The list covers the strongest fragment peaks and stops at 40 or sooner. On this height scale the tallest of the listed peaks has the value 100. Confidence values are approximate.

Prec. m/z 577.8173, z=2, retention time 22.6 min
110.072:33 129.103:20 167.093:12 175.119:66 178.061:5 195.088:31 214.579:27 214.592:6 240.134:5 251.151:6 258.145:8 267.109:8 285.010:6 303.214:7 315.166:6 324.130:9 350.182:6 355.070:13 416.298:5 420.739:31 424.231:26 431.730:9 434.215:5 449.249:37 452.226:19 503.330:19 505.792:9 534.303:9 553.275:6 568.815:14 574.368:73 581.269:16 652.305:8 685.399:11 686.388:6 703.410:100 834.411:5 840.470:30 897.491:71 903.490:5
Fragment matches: y_1+ +R = 175.12, y_2+ +K = 303.21, y_3+ +L = 416.30, y_4+ +S = 503.33, y_5+ +A = 574.37, y_6+ +E = 703.41, y_7+ +H = 840.47, y_7++ = 420.74, y_8+ +G = 897.49, y_8++ = 449.25, y_9++ +I = 505.79, y_10++ +G = 534.30, b_3+ +SGI = 258.15, b_4+ +G = 315.17, b_5+ +H = 452.23, b_6+ +E = 581.27, b_7+ +A = 652.31, y_6-H2O+ = 685.40, y_6-NH3+ = 686.39, b_3-H2O+ = 240.13, b_5-H2O+ = 434.22, b_9-H2O+ = 834.41, a_5+ = 424.23, a_6+ = 553.28, prec-H2O++ = 568.82, internal-GH-CO = 167.09, internal-GH = 195.09, internal-HE = 267.11, internal-GHE = 324.13, imm H = 110.07
Proposed sequence: SGIGHEASLKR
Confidence: very strong
Mods: none | Intensity explained: 87% | Bonds covered: 10 of 10 | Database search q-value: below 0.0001 | Neutral mass: 1153.620 Da | Residues the ladder does not order: none

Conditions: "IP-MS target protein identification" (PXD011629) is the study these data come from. Monoclonal antibodies were used to immunoprecipitate their target proteins from cell culture extracts, maize or zebrafish tissue lysates. The specific bands, identified by comparison with a negative antibody control on SDS-PAGE and Western blot, were excised and analysed by LC-MS/MS to identify the antigen. Experimental condition: material: SDS-PAGE gel band of immunoprecipitate; treatment: immunoprecipitation with monoclonal antibody; extract: antibody pull-down, in-gel digest. Protein digestion was performed with trypsin. Fragmentation by HCD.